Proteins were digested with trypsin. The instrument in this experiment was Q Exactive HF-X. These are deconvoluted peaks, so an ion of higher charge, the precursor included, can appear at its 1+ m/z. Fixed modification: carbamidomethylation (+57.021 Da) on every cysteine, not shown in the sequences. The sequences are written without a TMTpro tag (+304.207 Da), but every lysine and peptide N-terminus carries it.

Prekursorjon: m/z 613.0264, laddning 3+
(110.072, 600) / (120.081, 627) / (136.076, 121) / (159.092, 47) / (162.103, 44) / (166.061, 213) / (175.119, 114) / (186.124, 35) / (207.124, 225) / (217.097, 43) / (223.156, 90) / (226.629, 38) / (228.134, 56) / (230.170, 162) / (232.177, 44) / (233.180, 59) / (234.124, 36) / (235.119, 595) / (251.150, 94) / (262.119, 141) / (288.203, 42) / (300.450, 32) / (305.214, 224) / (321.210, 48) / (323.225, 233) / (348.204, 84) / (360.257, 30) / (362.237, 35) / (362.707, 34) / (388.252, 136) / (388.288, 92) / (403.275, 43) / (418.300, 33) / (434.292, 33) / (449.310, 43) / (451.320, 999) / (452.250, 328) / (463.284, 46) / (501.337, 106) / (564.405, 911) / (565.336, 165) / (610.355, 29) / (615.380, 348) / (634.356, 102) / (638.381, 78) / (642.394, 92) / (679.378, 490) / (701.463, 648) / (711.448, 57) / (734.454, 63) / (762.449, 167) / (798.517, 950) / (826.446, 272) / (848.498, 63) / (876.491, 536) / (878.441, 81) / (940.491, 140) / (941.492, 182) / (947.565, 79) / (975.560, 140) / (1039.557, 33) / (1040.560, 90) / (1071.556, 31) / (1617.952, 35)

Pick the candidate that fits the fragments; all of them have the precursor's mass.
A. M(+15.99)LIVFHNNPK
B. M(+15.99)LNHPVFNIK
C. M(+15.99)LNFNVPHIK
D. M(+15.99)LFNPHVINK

Best fit: C
Series b and y, matched ions: 3 for A, 5 for B, 10 for C and 4 for D.

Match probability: 99%
Ion assignments: 451.320 = y1; 564.405 = y2; 701.463 = y3; 798.517 = y4; 452.250 = b1; 565.336 = b2; 679.378 = b3; 826.446 = b4; 940.491 = b5; 1039.557 = b6; 434.292 = y1-NH3; 501.337 = b2-CH4SO; 615.380 = b3-CH4SO; 762.449 = b4-CH4SO; 876.491 = b5-CH4SO; 975.560 = b6-CH4SO; 207.124 = internal PH-CO; 223.156 = internal HI-CO; 228.134 = internal LN; 234.124 = internal NF-CO; 235.119 = internal PH; 251.150 = internal HI; 262.119 = internal NF; 348.204 = internal PHI; 110.072 = H immonium; 120.081 = F immonium; 305.214 = intact tag